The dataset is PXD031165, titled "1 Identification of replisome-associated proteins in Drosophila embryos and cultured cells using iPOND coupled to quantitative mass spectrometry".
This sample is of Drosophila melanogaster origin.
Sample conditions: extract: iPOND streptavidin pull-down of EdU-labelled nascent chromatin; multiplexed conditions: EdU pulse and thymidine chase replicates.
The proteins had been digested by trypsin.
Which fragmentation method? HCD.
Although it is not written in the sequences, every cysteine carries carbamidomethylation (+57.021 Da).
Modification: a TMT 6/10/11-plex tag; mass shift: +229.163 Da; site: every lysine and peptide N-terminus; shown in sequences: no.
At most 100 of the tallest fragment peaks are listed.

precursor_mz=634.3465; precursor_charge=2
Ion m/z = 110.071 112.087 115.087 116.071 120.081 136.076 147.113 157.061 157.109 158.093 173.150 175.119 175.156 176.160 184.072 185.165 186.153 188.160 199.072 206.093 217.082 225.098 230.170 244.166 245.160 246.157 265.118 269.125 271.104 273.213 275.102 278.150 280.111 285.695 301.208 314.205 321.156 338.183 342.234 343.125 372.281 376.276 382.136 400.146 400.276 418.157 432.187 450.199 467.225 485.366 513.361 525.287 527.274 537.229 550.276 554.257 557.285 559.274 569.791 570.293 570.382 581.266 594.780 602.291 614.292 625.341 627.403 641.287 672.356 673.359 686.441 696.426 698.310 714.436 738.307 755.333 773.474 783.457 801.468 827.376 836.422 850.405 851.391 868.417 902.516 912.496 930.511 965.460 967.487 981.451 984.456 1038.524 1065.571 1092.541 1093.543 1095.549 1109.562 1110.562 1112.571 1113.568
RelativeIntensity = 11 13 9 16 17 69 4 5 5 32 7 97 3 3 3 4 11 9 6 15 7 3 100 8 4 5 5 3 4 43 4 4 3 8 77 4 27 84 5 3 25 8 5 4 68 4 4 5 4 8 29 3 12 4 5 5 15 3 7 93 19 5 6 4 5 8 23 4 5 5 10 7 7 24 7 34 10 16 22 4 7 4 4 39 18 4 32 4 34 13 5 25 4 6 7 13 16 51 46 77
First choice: AVIGGSSEYR, probability 99%
Error: +1.1 ppm
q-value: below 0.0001
Protein: Structural maintenance of chromosomes protein (SMC1, Q9VCD8)
Neutral mass: 1266.678 Da
Peak identities: 112.09 -> immonium R-NH3, 136.08 -> immonium Y, 157.11 -> y1-H2O, 158.09 -> y1-NH3, 175.12 -> y1, 199.07 -> internal SE-H2O, 217.08 -> internal SE, 230.17 -> intact tag, 273.21 -> a1, 301.21 -> b1, 321.16 -> y2-NH3, 338.18 -> y2, 372.28 -> a2, 400.28 -> b2, 450.20 -> y3-NH3, 467.23 -> y3, 485.37 -> a3, 513.36 -> b3, 537.23 -> y4-NH3, 554.26 -> y4, 570.38 -> b4, 625.34 -> parent-H2O(2+), 627.40 -> b5, 641.29 -> y5, 686.44 -> a6, 696.43 -> b6-H2O, 698.31 -> y6, 714.44 -> b6, 738.31 -> y7-NH3, 755.33 -> y7, 773.47 -> a7, 783.46 -> b7-H2O, 801.47 -> b7, 850.41 -> y8-H2O, 851.39 -> y8-NH3, 868.42 -> y8, 902.52 -> a8, 912.50 -> b8-H2O, 930.51 -> b8, 967.49 -> y9